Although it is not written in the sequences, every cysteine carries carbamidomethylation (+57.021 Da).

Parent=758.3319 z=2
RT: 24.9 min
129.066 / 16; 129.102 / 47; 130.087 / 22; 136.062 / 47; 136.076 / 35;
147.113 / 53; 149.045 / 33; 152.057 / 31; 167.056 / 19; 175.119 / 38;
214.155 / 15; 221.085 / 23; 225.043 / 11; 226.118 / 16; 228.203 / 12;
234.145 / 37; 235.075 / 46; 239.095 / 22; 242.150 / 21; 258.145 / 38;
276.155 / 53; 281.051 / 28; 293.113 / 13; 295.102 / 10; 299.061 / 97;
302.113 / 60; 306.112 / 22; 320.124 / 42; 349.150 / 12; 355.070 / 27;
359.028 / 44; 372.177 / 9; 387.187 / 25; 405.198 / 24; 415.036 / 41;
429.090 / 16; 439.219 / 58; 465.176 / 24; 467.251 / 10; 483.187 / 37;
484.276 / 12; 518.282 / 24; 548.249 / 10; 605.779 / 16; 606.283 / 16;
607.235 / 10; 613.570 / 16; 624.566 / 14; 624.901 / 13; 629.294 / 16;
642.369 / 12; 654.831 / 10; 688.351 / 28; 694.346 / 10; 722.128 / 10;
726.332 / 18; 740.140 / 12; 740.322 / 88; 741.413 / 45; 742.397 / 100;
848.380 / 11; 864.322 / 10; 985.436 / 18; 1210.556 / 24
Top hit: M[Oxidation]SAPQHCPEDISK, 99%
PTMs: oxidation on M1
Calculated mass: 1514.6494 Da
Explained intensity: 21%
Bonds covered: 7 of 12
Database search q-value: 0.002
Protein: Tyrosine-protein kinase Fer (FER, P16591)
Measured neutral mass: 1514.649 Da
Identified fragments: 147.113 -> y1, 129.102 -> y1-H2O, 235.075 -> b2, 234.145 -> y2, 688.351 -> y6, 1210.556 -> y10, 130.087 -> y1-NH3, 306.112 -> b3, 726.332 -> prec-CH4SO²⁺, 985.436 -> y8, 606.283 -> y10²⁺ M+1, 605.779 -> y10²⁺, 848.380 -> y7, 548.249 -> y9-H2O²⁺

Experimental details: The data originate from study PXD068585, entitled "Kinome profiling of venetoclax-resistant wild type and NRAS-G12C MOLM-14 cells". Organism of origin: Homo sapiens. Experimental condition: strain: MOLM-14; material: cells; genotype: NRAS G12C; extract: multiplexed kinase inhibitor bead enrichment. Digestion of the proteins employed trypsin. The fragmentation method was HCD, and the measurements were made on Q Exactive HF.